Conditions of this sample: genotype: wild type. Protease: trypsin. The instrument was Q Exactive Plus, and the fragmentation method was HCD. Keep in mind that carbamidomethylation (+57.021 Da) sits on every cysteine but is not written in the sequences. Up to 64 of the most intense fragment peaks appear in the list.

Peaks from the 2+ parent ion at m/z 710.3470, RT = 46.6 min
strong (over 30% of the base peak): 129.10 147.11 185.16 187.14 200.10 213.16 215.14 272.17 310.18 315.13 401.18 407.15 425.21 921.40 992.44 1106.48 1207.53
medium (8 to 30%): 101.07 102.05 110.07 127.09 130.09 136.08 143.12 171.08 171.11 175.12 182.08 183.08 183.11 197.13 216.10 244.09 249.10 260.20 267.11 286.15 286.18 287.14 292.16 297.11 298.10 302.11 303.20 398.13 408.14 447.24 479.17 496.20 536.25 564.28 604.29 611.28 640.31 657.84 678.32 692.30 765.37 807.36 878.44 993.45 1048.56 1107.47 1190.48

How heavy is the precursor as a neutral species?
The neutral mass is 1418.679 Da, from (m/z − 1.00728) × 2.

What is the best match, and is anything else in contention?
VITNANENYEPR, probability 99%

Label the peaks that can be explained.
272.17 [y2]; 185.16 [a2]; 1207.53 [y10]; 401.18 [int(TNAN)]; 315.13 [int(ANE)]; 921.40 [y7]; 992.44 [y8]; 213.16 [b2]; 1106.48 [y9]; 407.15 [int(ENY)]; 136.08 [imm. Y]; 678.32 [y5]; 807.36 [y6]; 175.12 [y1]; 287.14 [int(TNA)]; 564.28 [y4]; 102.05 [imm. E]

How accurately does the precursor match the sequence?
The theoretical value, m/z 710.3468, yields a relative error of +0.3 ppm.

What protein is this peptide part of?
Complement C1q subcomponent subunit B (C1qb, P14106), residues 143 to 154 (not unique: other genes encoding it, 1).

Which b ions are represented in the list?
b2.